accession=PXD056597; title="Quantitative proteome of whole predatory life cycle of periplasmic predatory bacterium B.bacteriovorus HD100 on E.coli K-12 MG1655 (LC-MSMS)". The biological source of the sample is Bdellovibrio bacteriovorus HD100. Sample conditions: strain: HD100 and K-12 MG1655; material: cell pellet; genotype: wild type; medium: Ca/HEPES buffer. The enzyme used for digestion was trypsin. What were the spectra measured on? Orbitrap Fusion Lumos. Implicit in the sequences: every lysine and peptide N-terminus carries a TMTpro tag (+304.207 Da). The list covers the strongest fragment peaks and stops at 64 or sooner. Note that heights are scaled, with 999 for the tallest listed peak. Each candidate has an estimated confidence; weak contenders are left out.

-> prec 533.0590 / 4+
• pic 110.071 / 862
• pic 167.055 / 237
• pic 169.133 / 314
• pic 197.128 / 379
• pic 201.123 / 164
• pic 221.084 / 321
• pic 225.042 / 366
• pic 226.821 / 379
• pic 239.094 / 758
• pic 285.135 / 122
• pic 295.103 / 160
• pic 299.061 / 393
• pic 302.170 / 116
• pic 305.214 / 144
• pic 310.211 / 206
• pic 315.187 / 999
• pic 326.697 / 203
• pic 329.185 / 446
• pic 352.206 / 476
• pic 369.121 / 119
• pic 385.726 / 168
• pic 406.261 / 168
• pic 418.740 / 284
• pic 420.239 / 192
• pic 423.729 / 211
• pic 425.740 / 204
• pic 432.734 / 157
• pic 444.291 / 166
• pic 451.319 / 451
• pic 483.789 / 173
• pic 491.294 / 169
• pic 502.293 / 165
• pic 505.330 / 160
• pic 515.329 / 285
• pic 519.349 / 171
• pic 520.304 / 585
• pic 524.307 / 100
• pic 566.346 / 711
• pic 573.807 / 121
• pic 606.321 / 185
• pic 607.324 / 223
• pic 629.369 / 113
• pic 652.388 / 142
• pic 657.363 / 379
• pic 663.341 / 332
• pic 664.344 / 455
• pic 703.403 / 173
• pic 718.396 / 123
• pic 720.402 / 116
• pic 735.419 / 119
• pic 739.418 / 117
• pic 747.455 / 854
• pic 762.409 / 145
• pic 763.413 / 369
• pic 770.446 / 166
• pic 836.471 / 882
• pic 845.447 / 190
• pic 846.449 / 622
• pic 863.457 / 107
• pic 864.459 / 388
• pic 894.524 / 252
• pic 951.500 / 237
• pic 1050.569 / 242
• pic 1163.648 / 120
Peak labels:
- immonium H, 110.071
- whole tag, 305.214
- int(LPV), 310.211
- y6 2+, 326.697
- b3 2+, 329.185
- b4 2+, 385.726
- y8 2+, 418.740
- b5-NH3 2+, 425.740
- y4, 444.291
- b6 2+, 483.789
- b2-H2O, 502.293
- y5, 515.329
- b2, 520.304
- int(PVIVD), 524.307
- a3, 629.369
- y6, 652.388
- b3, 657.363
- y7, 739.418
- b4, 770.446
- y8, 836.471
- y9, 951.500
- y10, 1050.569
- y11, 1163.648
Putative IDs:
1. NTHLPVIVDPSHAVGIR: 95%
PTMs: only the fixed ones
Chemical formula: C89[13C]7H158N26[15N]2O26
Mass error: -0.4 ppm
Matched intensity: 34%
Bonds covered: 11 of 16
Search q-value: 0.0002
Protein: 3-deoxy-7-phosphoheptalonate synthase/chorismate mutase (aroAG, Q6MHQ5)
Position in protein: 247-263
Taxon: Bdellovibrio bacteriovorus
Precursor neutral mass: 2128.207 Da
Order not fixed by the main ion series: N1-T2, P5-V6, V14-R17